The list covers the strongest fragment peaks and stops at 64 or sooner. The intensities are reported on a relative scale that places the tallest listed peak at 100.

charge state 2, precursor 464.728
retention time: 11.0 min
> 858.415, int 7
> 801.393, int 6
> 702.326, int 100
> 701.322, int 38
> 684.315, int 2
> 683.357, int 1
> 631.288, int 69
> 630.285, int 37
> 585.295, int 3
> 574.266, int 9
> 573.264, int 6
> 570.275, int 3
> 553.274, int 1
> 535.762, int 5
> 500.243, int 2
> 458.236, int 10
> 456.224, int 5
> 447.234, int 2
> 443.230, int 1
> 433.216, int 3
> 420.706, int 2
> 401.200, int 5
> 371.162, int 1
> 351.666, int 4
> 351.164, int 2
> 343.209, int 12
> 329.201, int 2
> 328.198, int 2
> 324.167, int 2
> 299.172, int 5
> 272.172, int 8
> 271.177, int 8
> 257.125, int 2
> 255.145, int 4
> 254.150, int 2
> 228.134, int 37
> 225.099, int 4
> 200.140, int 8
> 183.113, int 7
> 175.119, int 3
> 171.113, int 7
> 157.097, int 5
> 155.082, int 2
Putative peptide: AGVAGDDAPR (high)
Mods: none; Molecular formula: C37H61N13O15; Explained intensity: 40%; Precursor neutral mass: 927.441 Da; Residues the ladder does not order: A1-V3
Fragment annotation: {"175.12": "y1", "272.17": "y2", "343.21": "y3", "458.24": "y4", "573.26": "y5", "630.29": "y6", "701.32": "y7", "351.16": "y7^2", "228.13": "b3", "299.17": "b4", "255.15": "y2-NH3", "200.14": "a3", "271.18": "a4"}

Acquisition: The sample originates from Toxoplasma gondii ME49. Digestion of the proteins employed trypsin.